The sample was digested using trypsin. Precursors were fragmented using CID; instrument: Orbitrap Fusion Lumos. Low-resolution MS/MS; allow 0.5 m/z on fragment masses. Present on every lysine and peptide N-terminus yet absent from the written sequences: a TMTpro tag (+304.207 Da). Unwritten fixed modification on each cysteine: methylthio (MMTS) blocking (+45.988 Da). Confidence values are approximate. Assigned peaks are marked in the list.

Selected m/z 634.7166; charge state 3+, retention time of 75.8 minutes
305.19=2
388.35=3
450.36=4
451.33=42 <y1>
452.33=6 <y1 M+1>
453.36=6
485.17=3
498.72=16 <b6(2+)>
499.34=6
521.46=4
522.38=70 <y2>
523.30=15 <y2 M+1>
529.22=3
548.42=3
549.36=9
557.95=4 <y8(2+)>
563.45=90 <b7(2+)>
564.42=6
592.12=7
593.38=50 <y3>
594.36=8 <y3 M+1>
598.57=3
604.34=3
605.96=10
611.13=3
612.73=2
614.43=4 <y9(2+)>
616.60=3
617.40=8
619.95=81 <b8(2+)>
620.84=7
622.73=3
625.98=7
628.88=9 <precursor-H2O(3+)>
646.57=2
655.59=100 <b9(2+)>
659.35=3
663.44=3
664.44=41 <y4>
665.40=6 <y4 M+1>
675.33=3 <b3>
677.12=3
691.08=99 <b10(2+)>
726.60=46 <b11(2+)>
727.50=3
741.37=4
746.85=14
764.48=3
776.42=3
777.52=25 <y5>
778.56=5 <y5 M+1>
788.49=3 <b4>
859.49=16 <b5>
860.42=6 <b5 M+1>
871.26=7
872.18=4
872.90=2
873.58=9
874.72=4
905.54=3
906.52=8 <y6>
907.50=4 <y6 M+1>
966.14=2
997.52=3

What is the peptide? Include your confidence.
IQELAHELAAAK, 99%

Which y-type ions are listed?
y1, y2, y3, y4, y5, y6, y8 and y9.

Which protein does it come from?
Peroxisomal membrane protein PEX14 (PEX14, O75381), residues 184 to 195.

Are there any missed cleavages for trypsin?
No missed cleavages.